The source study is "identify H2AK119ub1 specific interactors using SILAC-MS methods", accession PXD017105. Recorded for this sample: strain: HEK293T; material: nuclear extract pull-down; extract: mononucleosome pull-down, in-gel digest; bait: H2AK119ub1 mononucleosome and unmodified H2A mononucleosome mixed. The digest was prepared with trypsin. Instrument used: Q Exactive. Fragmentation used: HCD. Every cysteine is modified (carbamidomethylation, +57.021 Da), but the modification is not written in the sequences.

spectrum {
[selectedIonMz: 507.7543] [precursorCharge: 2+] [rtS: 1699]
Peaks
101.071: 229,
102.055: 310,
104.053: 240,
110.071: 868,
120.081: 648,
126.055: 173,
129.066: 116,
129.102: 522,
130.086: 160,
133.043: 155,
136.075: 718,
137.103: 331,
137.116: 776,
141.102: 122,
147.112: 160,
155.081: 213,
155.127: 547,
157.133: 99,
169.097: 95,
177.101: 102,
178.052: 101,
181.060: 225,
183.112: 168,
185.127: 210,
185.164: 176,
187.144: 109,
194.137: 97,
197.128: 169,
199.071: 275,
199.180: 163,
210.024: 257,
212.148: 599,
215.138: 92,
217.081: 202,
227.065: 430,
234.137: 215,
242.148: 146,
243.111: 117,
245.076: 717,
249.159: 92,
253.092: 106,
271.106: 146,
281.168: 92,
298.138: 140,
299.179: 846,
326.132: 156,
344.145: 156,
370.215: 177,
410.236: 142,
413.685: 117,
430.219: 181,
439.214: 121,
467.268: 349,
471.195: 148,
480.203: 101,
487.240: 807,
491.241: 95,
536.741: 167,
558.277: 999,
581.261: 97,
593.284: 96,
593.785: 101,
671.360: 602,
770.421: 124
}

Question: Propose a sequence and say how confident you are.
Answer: EDVLAGMSGK[Label:13C(6)15N(2)] [firm]

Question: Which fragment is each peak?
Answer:
y1 155.127
y2 212.148
y3 299.179
y4 430.219
y5 487.240
y6 558.277
y7 671.360
y8 770.421
b2 245.076
b3 344.145
y1-18 137.116
y2-18 194.137
y3-18 281.168
b2-18 227.065
b3-18 326.132
b4-18 439.214
a1 102.055
a2 217.081
int. AG-28 101.071
int. AG 129.066
int. LA-28 157.133
int. LA 185.127
int. LAG 242.148
immonium M 104.053

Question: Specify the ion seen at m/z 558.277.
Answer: Peak at m/z 558.277, assigned y6: the last 6 residues (AGMSGK), charge 1+.

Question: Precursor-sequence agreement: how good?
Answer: Theory gives m/z 507.7544; the error is then -0.2 ppm.